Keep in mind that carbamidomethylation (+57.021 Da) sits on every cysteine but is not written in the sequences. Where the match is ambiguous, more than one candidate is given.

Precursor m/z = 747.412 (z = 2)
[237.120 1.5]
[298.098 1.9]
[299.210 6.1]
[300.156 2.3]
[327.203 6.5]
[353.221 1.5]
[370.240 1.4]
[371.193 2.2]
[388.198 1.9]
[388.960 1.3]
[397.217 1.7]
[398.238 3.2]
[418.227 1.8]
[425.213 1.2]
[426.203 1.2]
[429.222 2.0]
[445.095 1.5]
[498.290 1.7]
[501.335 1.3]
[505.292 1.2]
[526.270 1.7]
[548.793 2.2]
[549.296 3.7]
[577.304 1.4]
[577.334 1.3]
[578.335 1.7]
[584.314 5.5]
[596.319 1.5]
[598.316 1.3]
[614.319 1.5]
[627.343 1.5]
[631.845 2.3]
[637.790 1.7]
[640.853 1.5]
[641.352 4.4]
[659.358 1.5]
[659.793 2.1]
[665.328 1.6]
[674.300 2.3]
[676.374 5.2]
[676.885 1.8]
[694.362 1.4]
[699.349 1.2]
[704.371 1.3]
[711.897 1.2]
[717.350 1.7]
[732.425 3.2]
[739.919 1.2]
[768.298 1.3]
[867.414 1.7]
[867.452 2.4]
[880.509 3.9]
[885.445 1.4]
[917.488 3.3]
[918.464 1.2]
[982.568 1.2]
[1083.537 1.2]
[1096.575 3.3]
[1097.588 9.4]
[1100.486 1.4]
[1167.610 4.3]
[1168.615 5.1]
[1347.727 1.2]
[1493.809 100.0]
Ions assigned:
299.210  y3-18
327.203  b4
398.238  b5
548.793  y9^2
577.334  y5
584.314  y10^2
614.319  b7
631.845  y11-18^2
640.853  y11^2
676.374  y12^2
711.897  y13^2
880.509  y7
917.488  b9
1096.575  y9
1167.610  y10
1168.615  y10+i
1347.727  b13
1493.809  precursor
Candidate peptides:
1) AAALADTFRPYGIK (firm)
Formula: C69H108N18O19
Monoisotopic mass: 1492.8038 Da
Bond coverage: 8 of 13
From protein: Xylan alpha-1,2-glucuronidase (CCNA_02902, A0A0H3CDD7)
Location: 235-248
Neutral mass: 1492.809 Da
Order taken from the database: D6-T7, F8-R9, P10-I13

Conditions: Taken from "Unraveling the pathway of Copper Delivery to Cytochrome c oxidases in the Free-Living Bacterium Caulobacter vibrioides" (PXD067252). The sample originates from Caulobacter vibrioides NA1000. The sample: strain: NA1000; material: whole cells. The peptides come from proteins digested with trypsin. Instrument of acquisition: timsTOF Pro.